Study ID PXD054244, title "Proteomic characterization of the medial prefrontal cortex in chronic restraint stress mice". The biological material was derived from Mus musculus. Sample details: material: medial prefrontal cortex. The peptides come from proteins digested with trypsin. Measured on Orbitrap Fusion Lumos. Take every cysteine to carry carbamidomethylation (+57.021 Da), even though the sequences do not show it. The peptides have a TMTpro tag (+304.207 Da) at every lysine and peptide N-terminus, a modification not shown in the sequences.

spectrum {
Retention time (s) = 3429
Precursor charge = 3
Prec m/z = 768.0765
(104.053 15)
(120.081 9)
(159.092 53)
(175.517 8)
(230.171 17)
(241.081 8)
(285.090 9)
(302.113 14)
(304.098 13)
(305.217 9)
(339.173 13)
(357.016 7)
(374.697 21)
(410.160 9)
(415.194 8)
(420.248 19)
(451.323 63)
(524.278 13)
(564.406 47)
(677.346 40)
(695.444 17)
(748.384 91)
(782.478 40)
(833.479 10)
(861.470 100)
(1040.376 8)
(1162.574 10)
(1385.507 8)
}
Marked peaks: 104.053 imm(M); 159.092 imm(W); 302.113 internal-WD; 304.098 internal-DMG; 305.217 whole tag; 420.248 b1; 451.323 y1; 564.406 y2; 677.346 b3; 695.444 y3; 748.384 b4; 782.478 y4; 861.470 b5; 1162.574 b7
Possible identities:
- DQEALWDMGAVSMLK, probability 99%
Calculated monoisotopic mass: 2301.1994 Da | Explained intensity: 78% | Bond coverage: 9 of 14 | Taxon: Mus musculus | Measured neutral mass: 2301.208 Da | Order taken from the database: Q2-E3, W6-D7, M8-V11